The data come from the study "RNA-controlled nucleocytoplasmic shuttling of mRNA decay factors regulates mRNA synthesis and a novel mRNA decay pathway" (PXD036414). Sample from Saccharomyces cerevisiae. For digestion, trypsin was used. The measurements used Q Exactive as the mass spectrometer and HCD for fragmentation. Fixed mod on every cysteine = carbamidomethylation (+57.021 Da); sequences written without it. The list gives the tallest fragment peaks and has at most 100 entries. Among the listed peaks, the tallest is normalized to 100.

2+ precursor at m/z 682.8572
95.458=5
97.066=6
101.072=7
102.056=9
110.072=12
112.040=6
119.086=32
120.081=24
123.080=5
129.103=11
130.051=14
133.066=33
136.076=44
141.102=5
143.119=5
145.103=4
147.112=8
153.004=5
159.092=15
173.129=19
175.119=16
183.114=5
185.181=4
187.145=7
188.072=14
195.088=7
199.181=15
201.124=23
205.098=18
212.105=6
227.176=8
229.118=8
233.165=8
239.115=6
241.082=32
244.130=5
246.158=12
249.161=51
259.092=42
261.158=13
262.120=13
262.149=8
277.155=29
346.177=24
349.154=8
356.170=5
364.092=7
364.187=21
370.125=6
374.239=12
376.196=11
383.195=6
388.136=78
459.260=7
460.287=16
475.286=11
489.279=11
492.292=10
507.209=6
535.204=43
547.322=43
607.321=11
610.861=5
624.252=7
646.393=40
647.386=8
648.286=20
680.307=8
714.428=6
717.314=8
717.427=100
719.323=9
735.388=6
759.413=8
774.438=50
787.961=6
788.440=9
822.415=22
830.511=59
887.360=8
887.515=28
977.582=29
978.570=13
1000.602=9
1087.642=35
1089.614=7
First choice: (ac)-SEEFIAVSTLAR (confident, 99%)
Modified residues: acetylation on the N-terminus
Theoretical neutral mass: 1363.6983 Da
Mass error: +1.1 ppm
From protein: Pre-rRNA-processing protein RIX1 (RIX1, P38883)
Location: 2-13
Taxon: Saccharomyces cerevisiae
Precursor neutral mass: 1363.700 Da
Order not fixed by the main ion series: T9-L10
Matched peaks: 102.056 a1, 120.081 F immonium, 130.051 b1, 175.119 y1, 233.165 internal-FI-CO, 241.082 b2-H2O, 246.158 y2, 259.092 b2, 261.158 internal-FI, 370.125 b3-H2O, 388.136 b3, 460.287 y4, 507.209 a4, 535.204 b4, 547.322 y5, 646.393 y6, 648.286 b5, 717.427 y7, 719.323 b6, 830.511 y8, 977.582 y9, 1089.614 y10-NH3